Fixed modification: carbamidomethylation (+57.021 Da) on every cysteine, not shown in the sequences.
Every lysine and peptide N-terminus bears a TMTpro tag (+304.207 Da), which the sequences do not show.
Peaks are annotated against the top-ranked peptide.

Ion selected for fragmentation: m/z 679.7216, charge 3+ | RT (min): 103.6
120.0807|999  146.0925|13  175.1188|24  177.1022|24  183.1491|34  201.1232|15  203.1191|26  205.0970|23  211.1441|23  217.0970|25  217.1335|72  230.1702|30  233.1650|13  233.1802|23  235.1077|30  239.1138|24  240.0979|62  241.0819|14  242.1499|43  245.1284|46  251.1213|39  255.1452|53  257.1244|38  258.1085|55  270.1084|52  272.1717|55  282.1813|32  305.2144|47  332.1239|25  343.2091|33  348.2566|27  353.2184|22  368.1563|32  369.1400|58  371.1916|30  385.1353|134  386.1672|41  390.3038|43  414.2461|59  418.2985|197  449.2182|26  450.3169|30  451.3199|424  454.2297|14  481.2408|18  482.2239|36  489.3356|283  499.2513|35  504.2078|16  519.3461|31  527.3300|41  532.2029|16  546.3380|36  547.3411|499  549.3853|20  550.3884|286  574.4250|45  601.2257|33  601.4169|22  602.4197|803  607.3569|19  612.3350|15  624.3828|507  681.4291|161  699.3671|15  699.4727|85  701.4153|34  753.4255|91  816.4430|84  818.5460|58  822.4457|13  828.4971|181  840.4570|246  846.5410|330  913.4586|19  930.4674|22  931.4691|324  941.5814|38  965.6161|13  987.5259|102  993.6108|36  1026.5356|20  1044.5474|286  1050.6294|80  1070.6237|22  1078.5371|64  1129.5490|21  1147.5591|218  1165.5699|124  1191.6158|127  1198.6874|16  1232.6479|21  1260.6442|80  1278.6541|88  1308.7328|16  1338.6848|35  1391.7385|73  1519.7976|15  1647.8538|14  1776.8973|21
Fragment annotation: y1 +R (175.1188), y2 +P (272.1717), y3 +A (343.2091), y4 +A (414.2461), y5 +L (527.3300), y6 +P (624.3828), y7 +E (753.4255), y8 +S (840.4570), y9 +F (987.5259), y10 +G (1044.5474), y11 +F (1191.6158), y12 +F (1338.6848), b1 +L (418.2985), b2 +A (489.3356), b3 +L (602.4197), b4 +P (699.4727), b5 +F (846.5410), b6 +F (993.6108), b7 +G (1050.6294), y2-17 (255.1452), y6-17 (607.3569), y8-18 (822.4457), y10-18 (1026.5356), a1 (390.3038), a3 (574.4250), a5 (818.5460), a6 (965.6161), int. FG-28 (177.1022), int. LP-28 (183.1491), int. FG (205.0970), int. LP (211.1441), int. FS-18 (217.0970), int. PF-28 (217.1335), int. FS (235.1077), int. PF (245.1284), int. ALP (282.1813), int. PLAA (353.2184), int. PFFG (449.2182), immonium F (120.0807), tag ion (305.2144)
Candidates: {"LALPFFGFSEPLAAPR": "secure"}
Formula: C93[13C]7H150N20[15N]2O23; Theoretical neutral mass: 2036.1420 Da; Error: +0.5 ppm; Matched intensity: 56%; Backbone bonds with an ion: 15 of 15; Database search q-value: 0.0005; From protein: Ubiquitin-like modifier-activating enzyme 1 (Uba1, Q5U300); Neutral mass: 2036.143 Da; Cleavage: one end was not made by the enzyme; Order not fixed by the main ion series: none

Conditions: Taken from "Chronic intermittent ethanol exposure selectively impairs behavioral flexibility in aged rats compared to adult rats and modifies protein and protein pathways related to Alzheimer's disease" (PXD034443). The analysed material came from Rattus norvegicus. Sample details: material: hippocampus; time: aged (70 weeks old at start); tmt mix: ethanol gavage and water gavage rats; fraction: 3. Proteolytic enzyme: trypsin. Note that the instrument was Q Exactive HF.